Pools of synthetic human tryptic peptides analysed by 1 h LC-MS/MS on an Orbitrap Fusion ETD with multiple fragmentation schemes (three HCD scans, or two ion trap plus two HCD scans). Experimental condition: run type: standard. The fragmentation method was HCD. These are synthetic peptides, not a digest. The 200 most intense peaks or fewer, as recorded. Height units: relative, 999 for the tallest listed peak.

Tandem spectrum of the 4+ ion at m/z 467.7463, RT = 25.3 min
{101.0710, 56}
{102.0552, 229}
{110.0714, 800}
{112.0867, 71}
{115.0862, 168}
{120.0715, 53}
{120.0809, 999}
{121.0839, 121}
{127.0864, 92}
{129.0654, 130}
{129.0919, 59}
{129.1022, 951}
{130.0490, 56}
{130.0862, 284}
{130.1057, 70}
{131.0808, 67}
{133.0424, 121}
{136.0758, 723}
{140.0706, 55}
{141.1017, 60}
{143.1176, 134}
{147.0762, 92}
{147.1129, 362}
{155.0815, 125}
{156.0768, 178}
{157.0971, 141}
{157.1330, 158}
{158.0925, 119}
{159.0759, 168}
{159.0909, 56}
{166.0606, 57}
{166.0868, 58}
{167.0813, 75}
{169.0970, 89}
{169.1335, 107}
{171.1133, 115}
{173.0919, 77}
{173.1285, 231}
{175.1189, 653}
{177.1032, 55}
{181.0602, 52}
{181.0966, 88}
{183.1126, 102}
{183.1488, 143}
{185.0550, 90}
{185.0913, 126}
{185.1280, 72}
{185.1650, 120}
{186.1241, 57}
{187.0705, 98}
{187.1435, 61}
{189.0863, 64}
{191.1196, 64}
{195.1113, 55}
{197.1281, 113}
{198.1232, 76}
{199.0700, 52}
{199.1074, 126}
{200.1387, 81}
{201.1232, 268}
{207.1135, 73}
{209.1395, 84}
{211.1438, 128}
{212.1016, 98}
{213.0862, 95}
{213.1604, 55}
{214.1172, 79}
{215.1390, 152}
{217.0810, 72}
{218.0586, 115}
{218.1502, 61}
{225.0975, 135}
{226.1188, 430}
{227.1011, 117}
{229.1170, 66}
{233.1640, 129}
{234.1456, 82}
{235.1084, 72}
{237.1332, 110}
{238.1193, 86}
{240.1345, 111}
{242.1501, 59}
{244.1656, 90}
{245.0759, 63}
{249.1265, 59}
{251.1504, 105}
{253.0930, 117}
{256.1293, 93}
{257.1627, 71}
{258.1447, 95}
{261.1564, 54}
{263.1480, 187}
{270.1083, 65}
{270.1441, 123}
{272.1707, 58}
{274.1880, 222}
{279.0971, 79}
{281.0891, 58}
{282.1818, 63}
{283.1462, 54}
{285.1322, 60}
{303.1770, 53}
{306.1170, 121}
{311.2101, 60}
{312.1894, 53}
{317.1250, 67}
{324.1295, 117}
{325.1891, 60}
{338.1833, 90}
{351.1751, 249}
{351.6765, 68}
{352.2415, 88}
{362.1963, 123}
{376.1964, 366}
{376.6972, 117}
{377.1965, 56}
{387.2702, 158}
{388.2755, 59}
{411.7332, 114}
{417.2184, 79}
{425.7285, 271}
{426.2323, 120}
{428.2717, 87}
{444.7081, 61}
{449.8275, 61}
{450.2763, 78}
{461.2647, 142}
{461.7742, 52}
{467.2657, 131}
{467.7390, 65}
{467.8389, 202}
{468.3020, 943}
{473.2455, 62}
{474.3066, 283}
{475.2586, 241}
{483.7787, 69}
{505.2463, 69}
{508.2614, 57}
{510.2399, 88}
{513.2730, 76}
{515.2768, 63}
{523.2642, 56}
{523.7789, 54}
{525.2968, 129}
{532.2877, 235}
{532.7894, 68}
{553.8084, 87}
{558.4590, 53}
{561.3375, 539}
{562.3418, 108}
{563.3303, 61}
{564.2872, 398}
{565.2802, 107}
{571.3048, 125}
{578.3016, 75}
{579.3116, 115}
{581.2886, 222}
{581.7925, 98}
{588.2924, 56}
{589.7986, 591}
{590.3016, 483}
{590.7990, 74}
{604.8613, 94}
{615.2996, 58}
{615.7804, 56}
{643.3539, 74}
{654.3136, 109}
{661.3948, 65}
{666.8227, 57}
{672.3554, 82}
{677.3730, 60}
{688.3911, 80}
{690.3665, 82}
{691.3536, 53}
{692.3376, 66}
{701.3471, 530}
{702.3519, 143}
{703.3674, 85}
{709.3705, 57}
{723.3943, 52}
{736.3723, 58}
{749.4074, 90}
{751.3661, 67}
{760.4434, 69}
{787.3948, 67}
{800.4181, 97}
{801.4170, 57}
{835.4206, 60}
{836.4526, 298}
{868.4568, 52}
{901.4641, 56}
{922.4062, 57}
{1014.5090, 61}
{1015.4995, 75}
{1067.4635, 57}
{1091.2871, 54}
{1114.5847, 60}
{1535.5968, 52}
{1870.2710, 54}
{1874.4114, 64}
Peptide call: RPRDPEVVNDESSLVR, firm, 99%
Modified residues: none | Molecular formula: C77H130N26O28 | Monoisotopic mass: 1866.9548 Da | Measured neutral mass: 1866.956 Da
Fragment matches: 175.12: y1; 589.80: b10^2+; 561.34: y5; 590.30: b10^2+ isotope; 376.20: b6^2+; 474.31: y4; 425.73: b7^2+; 475.26: b8^2+; 532.29: b9^2+; 102.06: E immonium; 274.19: y2; 581.29: b10-17^2+; 263.15: b4^2+; 387.27: y3; 525.30: b4; 426.23: b7^2+ isotope; 158.09: y1-17; 376.70: b6^2+ isotope; 237.13: b2-17; 654.31: b11^2+; 562.34: y5 isotope; 565.28: b15^3+; 581.79: b10-17^2+ isotope; 672.36: y12^2+; 690.37: y6; 417.22: b7-17^2+; 590.80: b10^2+ 2nd isotope; 112.09: R-17 immonium; 257.16: y2-17; 532.79: b9^2+ isotope; 787.39: y7-18; 388.28: y3 isotope; 615.30: y11-17^2+; 272.17: y5-18^2+; 508.26: b4-17; 377.20: b6^2+ 2nd isotope; 523.78: b9-17^2+
Probable co-eluting peptide: LADHVGC(+57.02)VNTVHFNQR (4+, m/z 467.48): 185.13: b2; 303.18: y2; 564.29: y4; 701.35: y5; 800.42: y6; 901.46: y7; 1015.50: y8